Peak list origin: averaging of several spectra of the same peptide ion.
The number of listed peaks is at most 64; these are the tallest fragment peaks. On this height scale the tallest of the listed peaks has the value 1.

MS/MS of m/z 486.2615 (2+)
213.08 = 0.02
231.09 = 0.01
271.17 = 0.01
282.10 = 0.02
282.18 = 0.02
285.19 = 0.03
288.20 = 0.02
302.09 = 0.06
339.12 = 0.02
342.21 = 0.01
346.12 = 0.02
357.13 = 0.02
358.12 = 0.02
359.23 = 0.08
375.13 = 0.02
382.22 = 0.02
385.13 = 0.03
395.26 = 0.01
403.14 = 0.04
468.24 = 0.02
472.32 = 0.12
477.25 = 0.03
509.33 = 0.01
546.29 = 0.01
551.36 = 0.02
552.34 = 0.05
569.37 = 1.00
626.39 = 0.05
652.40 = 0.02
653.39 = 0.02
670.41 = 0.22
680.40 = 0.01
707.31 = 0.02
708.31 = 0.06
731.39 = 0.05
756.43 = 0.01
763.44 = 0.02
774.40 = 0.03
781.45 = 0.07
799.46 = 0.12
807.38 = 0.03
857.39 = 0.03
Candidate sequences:
1) GDETPLALR (99%)
PTMs: none
Chemical formula: C41H70N12O15
Theoretical neutral mass: 970.5084 Da
Share of listed intensity explained: 81%
Bond coverage: 6 of 8
Residues the ladder does not order: G1-D2, L8-R9
Peak annotations:
m/z 213.08: int. ET-H2O
m/z 231.09: int. ET
m/z 271.17: y2-NH3
m/z 282.18: int. PLA
m/z 285.19: y5++
m/z 288.20: y2
m/z 302.09: b3
m/z 342.21: y3-NH3
m/z 346.12: int. DET
m/z 359.23: y3
m/z 385.13: b4-H2O
m/z 395.26: int. PLAL
m/z 403.14: b4
m/z 472.32: y4
m/z 477.25: p-H2O++
m/z 552.34: y5-NH3
m/z 569.37: y5
m/z 652.40: y6-H2O
m/z 653.39: y6-NH3
m/z 670.41: y6
m/z 781.45: y7-H2O
m/z 799.46: y7

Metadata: The sample under study is from Zea mays. Precursor fragmentation: CID.